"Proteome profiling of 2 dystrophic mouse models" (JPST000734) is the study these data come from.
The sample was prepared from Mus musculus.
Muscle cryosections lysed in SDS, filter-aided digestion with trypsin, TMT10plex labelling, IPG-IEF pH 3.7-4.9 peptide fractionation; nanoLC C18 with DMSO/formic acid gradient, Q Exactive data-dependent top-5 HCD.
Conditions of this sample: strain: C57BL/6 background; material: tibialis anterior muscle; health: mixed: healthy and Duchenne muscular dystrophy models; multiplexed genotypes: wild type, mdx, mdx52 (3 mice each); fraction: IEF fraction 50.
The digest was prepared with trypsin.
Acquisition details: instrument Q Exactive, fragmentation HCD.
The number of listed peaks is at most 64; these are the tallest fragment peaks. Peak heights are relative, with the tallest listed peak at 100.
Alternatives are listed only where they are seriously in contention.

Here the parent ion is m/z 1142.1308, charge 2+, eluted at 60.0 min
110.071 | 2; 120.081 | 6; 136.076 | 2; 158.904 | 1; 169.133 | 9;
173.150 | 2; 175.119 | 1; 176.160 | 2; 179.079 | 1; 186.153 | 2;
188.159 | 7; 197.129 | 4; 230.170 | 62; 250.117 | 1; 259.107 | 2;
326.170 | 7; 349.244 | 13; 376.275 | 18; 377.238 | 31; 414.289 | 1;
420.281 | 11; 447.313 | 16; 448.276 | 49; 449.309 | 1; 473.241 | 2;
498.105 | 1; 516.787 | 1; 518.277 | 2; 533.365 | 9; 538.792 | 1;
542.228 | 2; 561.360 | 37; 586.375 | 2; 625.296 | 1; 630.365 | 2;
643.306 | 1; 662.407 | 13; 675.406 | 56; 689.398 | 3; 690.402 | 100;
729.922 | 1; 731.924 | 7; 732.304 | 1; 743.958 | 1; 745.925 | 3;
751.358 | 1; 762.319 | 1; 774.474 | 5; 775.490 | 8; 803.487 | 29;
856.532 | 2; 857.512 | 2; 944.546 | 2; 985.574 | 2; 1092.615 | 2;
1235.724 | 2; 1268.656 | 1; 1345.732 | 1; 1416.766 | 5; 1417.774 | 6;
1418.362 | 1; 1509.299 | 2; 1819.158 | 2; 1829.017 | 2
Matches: {"(+229.16)-FALEIPVEFSM(+15.99)VPMAK(+229.16)": 0.99}
Formula: C101[13C]8H173N19[15N]2O27S2 | Cleavages seen: 9 of 15 | Organism: Mus musculus
Fragment annotation:
120.081  F immonium
169.133  internal PV-28
197.129  internal PV
230.170  tag ion
326.170  internal PVE
349.244  a1
376.275  y1
377.238  b1
420.281  a2
447.313  y2
448.276  b2
473.241  internal PVEF
533.365  a3
561.360  b3
662.407  a4
675.406  y4
690.402  b4
774.474  y5
775.490  a5
803.487  b5
857.512  y6-64
944.546  y7-64
1416.766  y11-64
1417.774  y11-64 13C